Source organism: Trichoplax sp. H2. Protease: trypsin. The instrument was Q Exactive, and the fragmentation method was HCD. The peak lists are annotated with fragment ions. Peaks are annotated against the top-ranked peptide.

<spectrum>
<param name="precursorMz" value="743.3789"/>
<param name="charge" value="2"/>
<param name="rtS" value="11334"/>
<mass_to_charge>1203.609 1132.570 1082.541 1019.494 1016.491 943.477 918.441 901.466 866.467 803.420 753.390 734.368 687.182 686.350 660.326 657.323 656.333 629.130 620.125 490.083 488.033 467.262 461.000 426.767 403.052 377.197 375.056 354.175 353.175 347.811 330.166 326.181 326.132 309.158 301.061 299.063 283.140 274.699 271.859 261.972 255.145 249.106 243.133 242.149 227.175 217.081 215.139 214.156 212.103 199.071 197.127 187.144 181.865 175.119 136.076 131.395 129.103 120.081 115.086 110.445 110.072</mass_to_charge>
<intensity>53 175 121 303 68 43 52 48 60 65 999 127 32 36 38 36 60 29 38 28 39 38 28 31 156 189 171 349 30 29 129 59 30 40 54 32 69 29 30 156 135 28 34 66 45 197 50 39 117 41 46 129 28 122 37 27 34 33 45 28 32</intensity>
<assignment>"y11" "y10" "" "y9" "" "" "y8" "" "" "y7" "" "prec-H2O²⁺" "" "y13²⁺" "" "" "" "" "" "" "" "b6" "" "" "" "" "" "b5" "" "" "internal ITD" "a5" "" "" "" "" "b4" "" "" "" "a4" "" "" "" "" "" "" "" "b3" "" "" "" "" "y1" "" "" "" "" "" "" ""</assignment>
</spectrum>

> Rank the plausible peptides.
GGPAAITDANLC[+57.0215]LGR (confidence 0.99)